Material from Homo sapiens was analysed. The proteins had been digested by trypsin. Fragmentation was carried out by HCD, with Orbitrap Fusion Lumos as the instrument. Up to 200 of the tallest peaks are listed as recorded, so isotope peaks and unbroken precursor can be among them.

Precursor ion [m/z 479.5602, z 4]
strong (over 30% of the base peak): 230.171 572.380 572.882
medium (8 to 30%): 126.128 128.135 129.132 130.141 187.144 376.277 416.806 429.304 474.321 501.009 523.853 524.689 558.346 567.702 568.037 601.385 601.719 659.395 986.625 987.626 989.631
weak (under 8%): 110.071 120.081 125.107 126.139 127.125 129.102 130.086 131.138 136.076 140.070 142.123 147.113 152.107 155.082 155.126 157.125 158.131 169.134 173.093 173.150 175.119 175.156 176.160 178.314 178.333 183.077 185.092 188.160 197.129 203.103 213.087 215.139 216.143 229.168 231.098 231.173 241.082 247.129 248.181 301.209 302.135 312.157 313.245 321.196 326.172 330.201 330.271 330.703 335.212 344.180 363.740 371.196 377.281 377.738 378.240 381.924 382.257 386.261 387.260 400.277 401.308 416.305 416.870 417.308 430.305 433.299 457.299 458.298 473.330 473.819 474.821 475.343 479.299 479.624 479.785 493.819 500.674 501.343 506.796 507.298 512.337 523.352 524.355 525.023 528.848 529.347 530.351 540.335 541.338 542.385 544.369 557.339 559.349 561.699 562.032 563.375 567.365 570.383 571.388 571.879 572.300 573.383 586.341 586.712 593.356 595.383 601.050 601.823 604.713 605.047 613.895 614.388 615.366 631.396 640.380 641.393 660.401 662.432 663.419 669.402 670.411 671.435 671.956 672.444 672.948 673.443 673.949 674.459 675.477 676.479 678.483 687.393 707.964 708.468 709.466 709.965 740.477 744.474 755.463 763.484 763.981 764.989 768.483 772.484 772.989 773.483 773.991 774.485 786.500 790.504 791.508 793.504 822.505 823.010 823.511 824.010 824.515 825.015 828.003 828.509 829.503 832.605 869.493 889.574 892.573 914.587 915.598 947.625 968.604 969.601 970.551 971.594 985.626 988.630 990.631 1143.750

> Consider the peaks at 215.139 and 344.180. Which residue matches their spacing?
The interval measures 129.041 and matches glutamate (E), residue mass 129.043.

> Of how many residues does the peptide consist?
Its length is 11 residues.

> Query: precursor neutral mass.
The value is 1914.212 Da, the product of (m/z − 1.00728) and 4.

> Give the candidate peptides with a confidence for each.
LTEAK[TMT6plex]PVDK[TMT6plex]VK[TMT6plex]
Probability correct: 99%

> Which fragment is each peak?
126.13 -> reporter ion | 127.13 -> reporter ion | 128.14 -> reporter ion | 129.13 -> reporter ion | 130.14 -> reporter ion | 131.14 -> reporter ion | 187.14 -> a2 | 197.13 -> b2-H2O | 203.10 -> internal TE-CO | 213.09 -> internal TE-H2O | 215.14 -> b2 | 216.14 -> b2 13C | 230.17 -> intact tag | 231.10 -> internal TE | 231.17 -> intact tag 13C | 302.14 -> internal TEA | 312.16 -> internal PVD | 326.17 -> b3-H2O | 344.18 -> b3 | 376.28 -> y1 | 377.28 -> y1 13C | 377.74 -> b5-H2O++ | 378.24 -> b5-H2O++ 13C | 381.92 -> y6+++ | 382.26 -> y6+++ 13C | 401.31 -> internal AK[TMT6plex]-CO | 416.81 -> y3++ | 417.31 -> y3++ 13C | 429.30 -> internal AK[TMT6plex] | 430.31 -> internal AK[TMT6plex] 13C | 474.32 -> y4++ | 474.82 -> y4++ 13C | 475.34 -> y2 | 501.01 -> y7+++ | 501.34 -> y7+++ 13C | 523.85 -> y5++ | 524.36 -> y5++ 13C | 524.69 -> y8+++ | 525.02 -> y8+++ 13C | 540.34 -> internal EAK[TMT6plex]-H2O | 541.34 -> internal EAK[TMT6plex]-H2O 13C | 558.35 -> internal EAK[TMT6plex] | 559.35 -> internal EAK[TMT6plex] 13C | 563.38 -> y6-H2O++ | 567.70 -> y9+++ | 568.04 -> y9+++ 13C | 572.38 -> y6++ | 572.88 -> y6++ 13C | 573.38 -> y6++ 13C2 | 601.39 -> y10+++ | 601.72 -> y10+++ 13C | 659.40 -> internal TEAK[TMT6plex] | 660.40 -> internal TEAK[TMT6plex] 13C | 671.44 -> internal VDK[TMT6plex]V | 768.48 -> internal PVDK[TMT6plex]V | 772.48 -> b5 | 773.48 -> b5 13C | 774.49 -> b5 13C2 | 832.61 -> y3 | 892.57 -> y10-H2O++ | 947.63 -> y4 | 968.60 -> b7 | 1143.75 -> y6

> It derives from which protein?
Large ribosomal subunit protein bL12m (MRPL12, P52815), residues 134 to 144.

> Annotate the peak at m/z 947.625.
The m/z 947.625 peak is y4, meaning the last 4 residues (DKVK), charge 1+.

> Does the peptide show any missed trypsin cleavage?
1, on the C-terminal side of K9.

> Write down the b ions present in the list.
b2, b3, b5 and b7.